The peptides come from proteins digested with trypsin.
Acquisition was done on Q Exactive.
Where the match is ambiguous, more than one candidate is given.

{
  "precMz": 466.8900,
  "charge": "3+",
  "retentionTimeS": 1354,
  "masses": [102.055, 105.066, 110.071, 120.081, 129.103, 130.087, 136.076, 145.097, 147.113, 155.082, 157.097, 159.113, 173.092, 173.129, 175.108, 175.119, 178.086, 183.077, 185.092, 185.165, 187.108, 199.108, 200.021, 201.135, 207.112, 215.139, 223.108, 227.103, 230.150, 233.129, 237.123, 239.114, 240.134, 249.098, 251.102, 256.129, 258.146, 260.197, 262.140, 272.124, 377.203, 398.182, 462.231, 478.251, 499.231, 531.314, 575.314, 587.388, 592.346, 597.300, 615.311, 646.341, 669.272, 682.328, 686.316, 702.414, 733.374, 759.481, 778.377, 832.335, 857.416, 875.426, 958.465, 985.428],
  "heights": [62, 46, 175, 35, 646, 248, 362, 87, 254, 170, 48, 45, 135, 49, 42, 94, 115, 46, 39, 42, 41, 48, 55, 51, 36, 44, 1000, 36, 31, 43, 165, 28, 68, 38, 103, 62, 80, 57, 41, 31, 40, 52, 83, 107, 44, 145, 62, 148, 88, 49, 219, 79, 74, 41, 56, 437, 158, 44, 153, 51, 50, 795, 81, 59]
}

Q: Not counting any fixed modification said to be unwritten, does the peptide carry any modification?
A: Nope.

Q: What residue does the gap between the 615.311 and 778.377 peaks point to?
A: The peaks are 163.066 apart, matching tyrosine (Y) with residue mass 163.063.

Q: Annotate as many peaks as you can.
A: [(147.113, "y1"), (377.203, "y3"), (478.251, "y4"), (615.311, "y5"), (778.377, "y6"), (875.426, "y7"), (251.102, "b2"), (129.103, "y1-H2O"), (130.087, "y1-NH3"), (258.146, "y2-H2O"), (597.300, "y5-H2O"), (857.416, "y7-H2O"), (958.465, "y8-H2O"), (223.108, "a2"), (145.097, "int(AT-CO)"), (155.082, "int(AT-H2O)"), (173.092, "int(AT)"), (199.108, "int(TP)"), (239.114, "int(HT)"), (398.182, "int(PYH)"), (499.231, "int(TPYH)"), (102.055, "imm(E)"), (110.071, "imm(H)"), (136.076, "imm(Y)")]

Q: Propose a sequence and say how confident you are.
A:
  SYATTPYHTTEK (near certain, 99%)

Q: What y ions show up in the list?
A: y1, y3, y4, y5, y6 and y7.

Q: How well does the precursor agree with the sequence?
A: +1.3 ppm, based on a calculated m/z of 466.8894.

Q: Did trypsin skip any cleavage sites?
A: Zero.

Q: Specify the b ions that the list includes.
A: b2.